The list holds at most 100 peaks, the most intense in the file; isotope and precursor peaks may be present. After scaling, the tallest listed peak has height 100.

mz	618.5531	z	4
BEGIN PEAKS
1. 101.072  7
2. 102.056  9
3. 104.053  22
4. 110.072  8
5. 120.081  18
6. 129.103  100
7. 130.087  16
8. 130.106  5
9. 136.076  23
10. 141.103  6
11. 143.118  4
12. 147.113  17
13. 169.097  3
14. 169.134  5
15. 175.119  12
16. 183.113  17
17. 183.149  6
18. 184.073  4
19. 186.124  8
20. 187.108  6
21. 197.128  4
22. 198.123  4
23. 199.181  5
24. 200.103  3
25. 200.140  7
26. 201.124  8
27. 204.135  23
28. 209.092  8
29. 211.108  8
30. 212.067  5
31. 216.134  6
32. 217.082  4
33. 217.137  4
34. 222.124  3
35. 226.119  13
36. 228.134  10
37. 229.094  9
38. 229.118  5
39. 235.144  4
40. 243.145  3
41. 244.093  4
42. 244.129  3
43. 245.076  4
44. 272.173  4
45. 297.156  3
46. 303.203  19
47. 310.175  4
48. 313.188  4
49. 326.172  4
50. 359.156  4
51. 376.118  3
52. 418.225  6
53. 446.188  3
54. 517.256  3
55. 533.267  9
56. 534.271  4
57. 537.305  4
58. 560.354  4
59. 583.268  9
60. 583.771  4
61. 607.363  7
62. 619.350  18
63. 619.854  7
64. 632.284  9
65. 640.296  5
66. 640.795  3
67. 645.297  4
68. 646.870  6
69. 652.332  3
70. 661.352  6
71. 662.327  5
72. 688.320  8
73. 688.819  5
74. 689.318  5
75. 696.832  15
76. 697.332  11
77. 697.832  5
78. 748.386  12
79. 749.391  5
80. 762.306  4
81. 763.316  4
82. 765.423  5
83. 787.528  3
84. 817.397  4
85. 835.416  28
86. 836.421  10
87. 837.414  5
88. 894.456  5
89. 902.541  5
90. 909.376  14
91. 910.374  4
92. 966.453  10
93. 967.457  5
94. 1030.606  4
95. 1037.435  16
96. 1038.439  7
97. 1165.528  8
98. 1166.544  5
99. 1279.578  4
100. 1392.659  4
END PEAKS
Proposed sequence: LNKQFRTEMEDLMSSKDDVGK
Est. probability: 99%
Could also be: n/a
Molecular formula: C103H171N29O37S2; Calculated monoisotopic mass: 2470.1832 Da; Bond coverage: 9 of 20; Protein match: Myosin-9 (MYH9, P35579); Neutral mass: 2470.183 Da; Residues whose order the peaks leave open: L1-N2, K3-D11, K16-D18
Peak identities:
| m/z | ion |
|---|---|
| 101.072 | imm. Q |
| 102.056 | imm. E |
| 104.053 | imm. M |
| 120.081 | imm. F |
| 129.103 | y1-H2O |
| 130.087 | y1-NH3 |
| 130.106 | y1-H2O isotope |
| 147.113 | y1 |
| 186.124 | y2-H2O |
| 187.108 | y2-NH3 |
| 200.140 | a2 |
| 204.135 | y2 |
| 211.108 | b2-NH3 |
| 228.134 | b2 |
| 303.203 | y3 |
| 359.156 | internal KDD |
| 376.118 | internal MED |
| 446.188 | internal SKDD |
| 534.271 | internal FRTE |
| 661.352 | y6 |
| 688.320 | b11-NH3++ |
| 688.819 | b11-NH3++ isotope |
| 689.318 | b11-NH3++ 2nd isotope |
| 696.832 | b11++ |
| 697.332 | b11++ isotope |
| 697.832 | b11++ 2nd isotope |
| 748.386 | y7 |
| 749.391 | y7 isotope |
| 835.416 | y8 |
| 836.421 | y8 isotope |
| 966.453 | y9 |
| 967.457 | y9 isotope |
| 1392.659 | b11 |
Probably co-isolated: QAIPLDENEGIYVQDVKTGKVR (4+), giving y1 175.119, b2 200.103, b3 313.188, y5 560.354, y8 902.541, y9 1030.606

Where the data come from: The specimen is from Homo sapiens. Conditions of this sample: material: peripheral blood mononuclear cells; treatment: inflammatory stimulation; extract: cytoplasmic protein fraction; method: Q Exactive, shotgun LC-MS/MS. Digestion was done with trypsin. The data were collected using HCD fragmentation.